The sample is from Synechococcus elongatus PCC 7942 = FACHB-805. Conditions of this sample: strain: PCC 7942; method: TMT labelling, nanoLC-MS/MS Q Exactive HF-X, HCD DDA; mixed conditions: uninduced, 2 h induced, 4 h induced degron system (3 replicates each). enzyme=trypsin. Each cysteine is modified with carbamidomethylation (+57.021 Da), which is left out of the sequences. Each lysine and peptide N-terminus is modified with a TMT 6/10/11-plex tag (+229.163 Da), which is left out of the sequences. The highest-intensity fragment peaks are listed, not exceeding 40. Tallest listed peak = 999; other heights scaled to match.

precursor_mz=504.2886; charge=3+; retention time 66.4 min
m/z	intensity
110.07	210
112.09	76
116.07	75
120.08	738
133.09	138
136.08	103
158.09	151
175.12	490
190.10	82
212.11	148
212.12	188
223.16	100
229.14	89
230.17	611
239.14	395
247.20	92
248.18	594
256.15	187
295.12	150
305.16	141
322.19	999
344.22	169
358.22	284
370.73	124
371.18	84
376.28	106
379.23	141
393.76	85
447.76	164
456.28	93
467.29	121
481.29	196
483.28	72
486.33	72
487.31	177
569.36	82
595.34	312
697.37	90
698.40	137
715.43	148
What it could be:
1. RSLEVFLDFR, probability 0.99
Mods: only the fixed ones
Elemental formula: C67[13C]4H112N17[15N]O18
Precursor mass error: -4.4 ppm
Intensity explained: 54%
Backbone bonds with an ion: 5 of 9
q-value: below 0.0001
Order not shown by the fragments: R1-E4, L7-D8
Fragment ions: 112.09 (immonium R-NH3), 120.08 (immonium F), 158.09 (y1-NH3), 175.12 (y1), 230.17 (cleaved tag), 305.16 (y2-NH3), 322.19 (y2), 358.22 (b4++), 456.28 (b2-NH3), 481.29 (b6++), 569.36 (b3-NH3), 595.34 (b8++), 697.37 (y5), 698.40 (b4-NH3), 715.43 (b4)